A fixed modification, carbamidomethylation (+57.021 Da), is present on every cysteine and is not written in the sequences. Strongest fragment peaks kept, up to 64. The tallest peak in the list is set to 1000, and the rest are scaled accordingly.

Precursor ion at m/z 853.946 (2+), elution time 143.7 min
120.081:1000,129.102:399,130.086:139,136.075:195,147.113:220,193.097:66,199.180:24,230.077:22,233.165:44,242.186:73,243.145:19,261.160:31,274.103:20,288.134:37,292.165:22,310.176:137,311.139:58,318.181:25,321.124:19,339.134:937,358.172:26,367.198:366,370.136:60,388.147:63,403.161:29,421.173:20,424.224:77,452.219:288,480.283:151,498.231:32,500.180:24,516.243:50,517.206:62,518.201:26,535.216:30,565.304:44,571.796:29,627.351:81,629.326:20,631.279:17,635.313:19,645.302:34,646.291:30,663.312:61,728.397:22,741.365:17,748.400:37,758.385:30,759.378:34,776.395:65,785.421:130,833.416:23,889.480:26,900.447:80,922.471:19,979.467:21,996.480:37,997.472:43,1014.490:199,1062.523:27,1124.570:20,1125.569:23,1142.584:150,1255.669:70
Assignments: 120.081 imm F | 129.102 y1-H2O | 130.086 y1-NH3 | 136.075 imm Y | 147.113 y1 | 230.077 ND internal | 233.165 FL-CO internal | 242.186 LK internal | 243.145 KN internal | 261.160 FL internal | 274.103 DGT internal | 292.165 y2-H2O | 310.176 y2 | 311.139 a2 | 318.181 FIG internal | 321.124 b2-H2O | 339.134 b2 | 358.172 KND internal | 367.198 y3 | 388.147 NDGT internal | 421.173 DGTF internal | 424.224 a3 | 452.219 b3 | 480.283 y4 | 565.304 b4 | 571.796 y10^2 | 627.351 y5 | 728.397 y6 | 785.421 y7 | 900.447 y8 | 922.471 b7 | 996.480 y9-H2O | 997.472 y9-NH3 | 1014.490 y9 | 1062.523 b9-H2O | 1124.570 y10-H2O | 1125.569 y10-NH3 | 1142.584 y10 | 1255.669 y11
Peptide candidates:
- (+27.99)-YFLLKNDGTFIGYK	90%
Modifications: formylation on the N-terminus; Chemical formula: C83H119N17O22; Calculated mass: 1705.8716 Da; Bond coverage: 12 of 13; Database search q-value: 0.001; Species: Homo sapiens

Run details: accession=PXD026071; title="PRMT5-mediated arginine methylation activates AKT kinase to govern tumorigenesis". Source organism: Homo sapiens. Sample details: strain: HEK293T; material: cells; genotype: HA-AKT1 overexpression; time: 48 h post transfection; extract: HA immunoprecipitation, AKT1 gel band. The proteins underwent trypsin digestion. Mass spectrometer Orbitrap Fusion Lumos, fragmentation HCD.